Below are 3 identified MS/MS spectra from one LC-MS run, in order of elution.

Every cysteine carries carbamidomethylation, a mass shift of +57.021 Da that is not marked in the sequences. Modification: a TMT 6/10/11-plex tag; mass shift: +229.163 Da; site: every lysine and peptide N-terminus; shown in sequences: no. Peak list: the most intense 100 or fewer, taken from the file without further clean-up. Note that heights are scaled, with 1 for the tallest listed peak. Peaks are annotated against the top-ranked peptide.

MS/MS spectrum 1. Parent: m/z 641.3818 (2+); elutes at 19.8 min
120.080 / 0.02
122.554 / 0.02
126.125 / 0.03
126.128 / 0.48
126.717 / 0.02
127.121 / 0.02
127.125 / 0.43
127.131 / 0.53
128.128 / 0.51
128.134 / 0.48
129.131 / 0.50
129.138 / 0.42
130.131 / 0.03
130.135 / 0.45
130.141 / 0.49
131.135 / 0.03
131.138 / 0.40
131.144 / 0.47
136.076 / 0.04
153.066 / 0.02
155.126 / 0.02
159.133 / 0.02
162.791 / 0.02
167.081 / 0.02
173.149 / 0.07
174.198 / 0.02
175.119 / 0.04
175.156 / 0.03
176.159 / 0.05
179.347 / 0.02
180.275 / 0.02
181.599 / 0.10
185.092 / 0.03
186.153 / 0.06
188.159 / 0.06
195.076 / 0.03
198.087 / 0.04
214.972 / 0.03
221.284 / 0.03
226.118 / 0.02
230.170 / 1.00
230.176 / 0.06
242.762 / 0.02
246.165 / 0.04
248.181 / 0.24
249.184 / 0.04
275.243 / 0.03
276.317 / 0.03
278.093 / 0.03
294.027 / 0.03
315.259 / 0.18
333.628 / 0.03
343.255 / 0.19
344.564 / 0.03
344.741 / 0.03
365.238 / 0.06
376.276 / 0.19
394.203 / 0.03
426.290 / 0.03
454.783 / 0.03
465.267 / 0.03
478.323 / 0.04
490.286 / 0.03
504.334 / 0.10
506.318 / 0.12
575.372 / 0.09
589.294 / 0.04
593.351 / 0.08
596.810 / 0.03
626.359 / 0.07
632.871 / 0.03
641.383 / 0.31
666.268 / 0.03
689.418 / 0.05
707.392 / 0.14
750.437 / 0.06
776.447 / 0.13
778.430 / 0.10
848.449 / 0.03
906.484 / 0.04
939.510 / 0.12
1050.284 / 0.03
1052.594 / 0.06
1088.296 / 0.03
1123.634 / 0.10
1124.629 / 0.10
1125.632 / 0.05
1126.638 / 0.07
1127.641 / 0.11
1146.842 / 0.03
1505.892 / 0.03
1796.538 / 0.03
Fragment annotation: reporter ion at 126.125, reporter ion at 126.128, reporter ion at 127.121, reporter ion at 127.125, reporter ion at 127.131, reporter ion at 128.128, reporter ion at 128.134, reporter ion at 129.131, reporter ion at 129.138, reporter ion at 130.131, reporter ion at 130.135, reporter ion at 130.141, reporter ion at 131.135, reporter ion at 131.138, reporter ion at 131.144, Imm-Y at 136.076, tag ion at 230.170, a1 at 315.259, b1 at 343.255, y1 at 376.276, a2 at 478.323, y2 at 504.334, b2 at 506.318, y3 at 575.372, b3 at 593.351, p-NH3++ at 632.871, p++ at 641.383, y4 at 689.418, b4 at 707.392, a5 at 750.437, y5 at 776.447, b5 at 778.430, b6 at 906.484, y6 at 939.510
Sequence: LYSNAQK, firm, 99%
Precursor error: -0.3 ppm | Bonds covered: 6 of 6 | Species: Rattus norvegicus | Residues whose order the peaks leave open: none

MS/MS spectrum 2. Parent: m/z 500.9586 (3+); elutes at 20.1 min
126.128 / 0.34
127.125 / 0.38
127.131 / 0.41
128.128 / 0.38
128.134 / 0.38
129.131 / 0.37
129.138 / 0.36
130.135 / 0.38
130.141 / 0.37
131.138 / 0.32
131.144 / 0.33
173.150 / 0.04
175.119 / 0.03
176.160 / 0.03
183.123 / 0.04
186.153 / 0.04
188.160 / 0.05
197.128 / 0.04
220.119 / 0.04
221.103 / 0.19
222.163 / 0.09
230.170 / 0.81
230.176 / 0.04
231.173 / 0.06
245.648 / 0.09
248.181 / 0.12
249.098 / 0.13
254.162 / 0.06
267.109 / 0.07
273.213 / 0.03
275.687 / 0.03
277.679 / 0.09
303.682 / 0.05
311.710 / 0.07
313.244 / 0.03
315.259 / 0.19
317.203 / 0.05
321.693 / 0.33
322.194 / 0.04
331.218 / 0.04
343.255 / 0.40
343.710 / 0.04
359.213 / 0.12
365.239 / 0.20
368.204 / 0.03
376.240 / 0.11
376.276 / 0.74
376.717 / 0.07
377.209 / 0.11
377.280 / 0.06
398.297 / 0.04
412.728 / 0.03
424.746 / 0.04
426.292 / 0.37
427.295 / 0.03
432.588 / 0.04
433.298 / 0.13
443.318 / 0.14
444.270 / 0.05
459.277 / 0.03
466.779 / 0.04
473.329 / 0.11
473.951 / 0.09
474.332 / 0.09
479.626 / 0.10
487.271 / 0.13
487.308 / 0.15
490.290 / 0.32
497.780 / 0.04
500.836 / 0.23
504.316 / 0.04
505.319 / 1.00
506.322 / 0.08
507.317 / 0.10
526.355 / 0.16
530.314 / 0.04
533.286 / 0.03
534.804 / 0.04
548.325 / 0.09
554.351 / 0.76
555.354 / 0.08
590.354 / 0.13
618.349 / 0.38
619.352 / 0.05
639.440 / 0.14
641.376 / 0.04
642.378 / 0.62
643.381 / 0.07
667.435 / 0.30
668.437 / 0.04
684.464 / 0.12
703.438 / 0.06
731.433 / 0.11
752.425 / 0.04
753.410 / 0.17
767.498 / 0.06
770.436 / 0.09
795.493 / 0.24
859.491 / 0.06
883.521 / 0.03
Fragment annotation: reporter ion at 126.128, reporter ion at 127.125, reporter ion at 127.131, reporter ion at 128.128, reporter ion at 128.134, reporter ion at 129.131, reporter ion at 129.138, reporter ion at 130.135, reporter ion at 130.141, reporter ion at 131.138, reporter ion at 131.144, tag ion at 230.170, tag ion isotope at 231.173, internal-HE-H2O at 249.098, internal-HE at 267.109, a1 at 315.259, y3++ at 321.693, y3++ isotope at 322.194, b1 at 343.255, y1 at 376.276, y4-H2O++ at 376.717, y4-NH3++ at 377.209, y1 isotope at 377.280, b2-CH4SO at 426.292, b2-CH4SO isotope at 427.295, p-CH4SO+++ at 479.626, y2-H2O at 487.308, b2 at 490.290, y6-NH3++ at 497.780, y2 at 505.319, y2 isotope at 506.322, b3-CH4SO at 554.351, b3-CH4SO isotope at 555.354, a3 at 590.354, b3 at 618.349, b3 isotope at 619.352, y3 at 642.378, y3 isotope at 643.381, b4-CH4SO at 667.435, b4-CH4SO isotope at 668.437, a4 at 703.438, b4 at 731.433, y4-H2O at 752.425, y4-NH3 at 753.410, y4 at 770.436, b5-CH4SO at 795.493, b5 at 859.491, y5 at 883.521
Sequence: LM[+15.9949]QLQHEK, firm, 99%
Precursor error: +0.3 ppm | Bonds covered: 7 of 7 | Species: Rattus norvegicus | Residues whose order the peaks leave open: none

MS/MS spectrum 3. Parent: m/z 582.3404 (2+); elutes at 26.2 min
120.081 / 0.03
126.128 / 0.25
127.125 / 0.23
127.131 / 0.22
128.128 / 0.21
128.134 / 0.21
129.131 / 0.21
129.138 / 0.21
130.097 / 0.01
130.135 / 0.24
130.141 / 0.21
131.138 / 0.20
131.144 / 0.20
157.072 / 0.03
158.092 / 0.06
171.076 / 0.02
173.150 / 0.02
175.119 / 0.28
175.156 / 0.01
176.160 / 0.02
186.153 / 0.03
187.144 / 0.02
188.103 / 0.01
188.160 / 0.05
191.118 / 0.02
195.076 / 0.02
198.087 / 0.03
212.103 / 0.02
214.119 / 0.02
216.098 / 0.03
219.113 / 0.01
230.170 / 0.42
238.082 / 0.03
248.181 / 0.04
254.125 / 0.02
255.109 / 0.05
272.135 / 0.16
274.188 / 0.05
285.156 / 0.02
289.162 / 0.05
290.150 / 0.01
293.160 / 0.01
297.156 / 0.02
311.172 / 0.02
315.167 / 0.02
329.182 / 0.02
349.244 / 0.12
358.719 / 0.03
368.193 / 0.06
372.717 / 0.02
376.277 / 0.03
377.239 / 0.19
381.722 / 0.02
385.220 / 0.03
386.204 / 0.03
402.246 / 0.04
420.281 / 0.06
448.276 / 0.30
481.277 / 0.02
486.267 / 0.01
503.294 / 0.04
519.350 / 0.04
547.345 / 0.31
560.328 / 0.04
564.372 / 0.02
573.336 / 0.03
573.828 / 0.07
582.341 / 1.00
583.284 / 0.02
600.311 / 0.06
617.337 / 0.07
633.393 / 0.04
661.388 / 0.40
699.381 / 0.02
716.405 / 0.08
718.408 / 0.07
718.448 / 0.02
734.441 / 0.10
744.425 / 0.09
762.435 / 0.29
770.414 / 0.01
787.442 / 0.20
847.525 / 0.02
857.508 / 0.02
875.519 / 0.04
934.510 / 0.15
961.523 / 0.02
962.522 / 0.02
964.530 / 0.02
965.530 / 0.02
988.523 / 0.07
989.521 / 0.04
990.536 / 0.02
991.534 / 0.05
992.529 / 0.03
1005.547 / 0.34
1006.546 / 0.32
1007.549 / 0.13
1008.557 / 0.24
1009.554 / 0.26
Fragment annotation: Imm-F at 120.081, reporter ion at 126.128, reporter ion at 127.125, reporter ion at 127.131, reporter ion at 128.128, reporter ion at 128.134, reporter ion at 129.131, reporter ion at 129.138, reporter ion at 130.135, reporter ion at 130.141, reporter ion at 131.138, reporter ion at 131.144, y1-NH3 at 158.092, y1 at 175.119, internal-NT-CO at 188.103, internal-NT-H2O at 198.087, internal-VN at 214.119, internal-NT at 216.098, tag ion at 230.170, y2-NH3 at 272.135, internal-AVN at 285.156, y2 at 289.162, internal-VNT-H2O at 297.156, internal-NTI-H2O at 311.172, internal-VNT at 315.167, internal-NTI at 329.182, a1 at 349.244, b1 at 377.239, y3-NH3 at 385.220, internal-AVNT at 386.204, y3 at 402.246, a2 at 420.281, b2 at 448.276, y4-NH3 at 486.267, y4 at 503.294, a3 at 519.350, b3 at 547.345, p-H2O++ at 573.336, p-NH3++ at 573.828, p++ at 582.341, y5-NH3 at 600.311, y5 at 617.337, a4 at 633.393, b4 at 661.388, y6-NH3 at 699.381, y6 at 716.405, a5 at 734.441, b5-H2O at 744.425, b5 at 762.435, y7-NH3 at 770.414, y7 at 787.442, a6 at 847.525, b6-H2O at 857.508, b6 at 875.519
Sequence: FAVNTINR, firm, 99%
Precursor error: +0.1 ppm | Bonds covered: 7 of 7 | Residues whose order the peaks leave open: none

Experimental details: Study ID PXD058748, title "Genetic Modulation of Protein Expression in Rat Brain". Sample from Rattus norvegicus. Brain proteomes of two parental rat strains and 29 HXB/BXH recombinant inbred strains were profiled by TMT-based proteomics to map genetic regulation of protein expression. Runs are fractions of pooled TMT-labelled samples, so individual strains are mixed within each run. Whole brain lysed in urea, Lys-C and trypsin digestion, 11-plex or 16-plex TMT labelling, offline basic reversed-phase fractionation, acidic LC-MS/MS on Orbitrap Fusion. Sample conditions: material: whole brain. Enzyme: trypsin. Acquisition details: instrument Orbitrap Fusion, fragmentation HCD.